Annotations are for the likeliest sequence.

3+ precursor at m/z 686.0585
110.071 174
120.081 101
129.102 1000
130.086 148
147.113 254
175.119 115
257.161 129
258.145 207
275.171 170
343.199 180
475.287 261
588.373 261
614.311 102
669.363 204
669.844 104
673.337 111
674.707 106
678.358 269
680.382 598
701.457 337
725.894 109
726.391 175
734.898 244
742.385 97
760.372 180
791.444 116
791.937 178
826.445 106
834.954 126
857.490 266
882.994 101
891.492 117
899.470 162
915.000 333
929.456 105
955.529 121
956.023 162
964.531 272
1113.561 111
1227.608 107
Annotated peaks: y1 +K 147.113; y2 +Q 275.171; y4 +SI 475.287; y5 +I 588.373; y6 +L 701.457; y14 2+ 857.490; y15 2+ +D 915.000; y16 2+ +V 964.531; b3 +KVD 343.199; b7 929.456; b9 +LA 1113.561; b10 +N 1227.608; b10 2+ 614.311; b11 2+ +K 678.358; b12 2+ +L 734.898; b13 2+ +I 791.444; b14 2+ +S 834.954; b15 2+ +I 891.492; b16 2+ +Q 955.529; y1-H2O 129.102; y1-NH3 130.086; y2-H2O 257.161; y2-NH3 258.145; y16-NH3 2+ 956.023; b11-H2O 2+ 669.363; b11-NH3 2+ 669.844; b12-H2O 2+ 725.894; b12-NH3 2+ 726.391; b14-NH3 2+ 826.445; b15-NH3 2+ 882.994; prec-NH3 3+ 680.382
Assignment: KVDWRDELANKLISIQK
Confidence: 0.99
Elemental formula: C92H154N26O27
Monoisotopic mass: 2055.1477 Da
Mass error: +2.9 ppm
Share of listed intensity explained: 85%

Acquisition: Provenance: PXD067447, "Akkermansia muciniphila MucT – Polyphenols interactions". Sampled organism(s): Akkermansia muciniphila ATCC BAA-835. Recorded for this sample: strain: MucT (ATCC BAA-835); material: cells; medium: basal medium; treatment: vehicle control; time: 21 h. Digestion: trypsin. Instrument used: Orbitrap Exploris 480. Fragmentation used: HCD.